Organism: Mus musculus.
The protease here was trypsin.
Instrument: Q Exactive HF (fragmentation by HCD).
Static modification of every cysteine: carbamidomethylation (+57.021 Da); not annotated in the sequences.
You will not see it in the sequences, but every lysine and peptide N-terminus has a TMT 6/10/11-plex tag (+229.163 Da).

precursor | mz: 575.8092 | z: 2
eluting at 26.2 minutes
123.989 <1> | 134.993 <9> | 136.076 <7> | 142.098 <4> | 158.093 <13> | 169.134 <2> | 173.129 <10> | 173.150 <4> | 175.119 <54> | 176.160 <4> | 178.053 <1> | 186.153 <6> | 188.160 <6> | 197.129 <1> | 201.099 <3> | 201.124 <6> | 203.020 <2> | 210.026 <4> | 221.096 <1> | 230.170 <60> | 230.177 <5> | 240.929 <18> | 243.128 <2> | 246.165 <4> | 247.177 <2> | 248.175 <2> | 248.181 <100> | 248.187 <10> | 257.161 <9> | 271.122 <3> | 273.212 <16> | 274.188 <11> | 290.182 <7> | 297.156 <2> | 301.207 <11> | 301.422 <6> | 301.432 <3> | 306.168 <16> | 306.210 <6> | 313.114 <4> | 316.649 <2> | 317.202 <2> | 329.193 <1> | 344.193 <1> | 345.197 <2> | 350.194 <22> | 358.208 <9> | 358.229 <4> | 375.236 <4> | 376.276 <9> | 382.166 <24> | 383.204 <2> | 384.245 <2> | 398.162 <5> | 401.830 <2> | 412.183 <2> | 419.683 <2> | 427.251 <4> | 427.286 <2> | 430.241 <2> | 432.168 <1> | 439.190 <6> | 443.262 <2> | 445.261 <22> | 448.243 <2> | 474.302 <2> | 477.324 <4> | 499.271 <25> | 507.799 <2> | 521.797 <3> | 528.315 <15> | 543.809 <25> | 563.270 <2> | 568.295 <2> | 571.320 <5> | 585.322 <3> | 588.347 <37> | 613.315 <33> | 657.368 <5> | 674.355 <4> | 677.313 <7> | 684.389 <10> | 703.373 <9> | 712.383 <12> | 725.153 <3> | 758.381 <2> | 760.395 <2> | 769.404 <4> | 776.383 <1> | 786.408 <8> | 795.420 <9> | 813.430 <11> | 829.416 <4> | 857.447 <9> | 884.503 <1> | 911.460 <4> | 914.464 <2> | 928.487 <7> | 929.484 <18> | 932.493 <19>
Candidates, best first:
  AM(+15.99)DNVTVR - very strong
Mods: oxidation on M2; Formula: C44[13C]4H84N13[15N]O16S; Calculated monoisotopic mass: 1149.6015 Da; Intensity explained: 42%; Bond coverage: 7 of 7; Order not fixed by the main ion series: none
Peak labels: [(158.093, "y1-NH3"), (175.119, "y1"), (230.170, "whole tag"), (257.161, "y2-NH3"), (273.212, "a1"), (274.188, "y2"), (301.207, "b1"), (358.208, "y3-NH3"), (375.236, "y3"), (384.245, "b2-CH4SO"), (448.243, "b2"), (474.302, "y4"), (499.271, "b3-CH4SO"), (543.809, "precursor-CH4SO++"), (563.270, "b3"), (571.320, "y5-NH3"), (588.347, "y5"), (613.315, "b4-CH4SO"), (677.313, "b4"), (703.373, "y6"), (712.383, "b5-CH4SO"), (776.383, "b5"), (786.408, "y7-CH4SO"), (813.430, "b6-CH4SO")]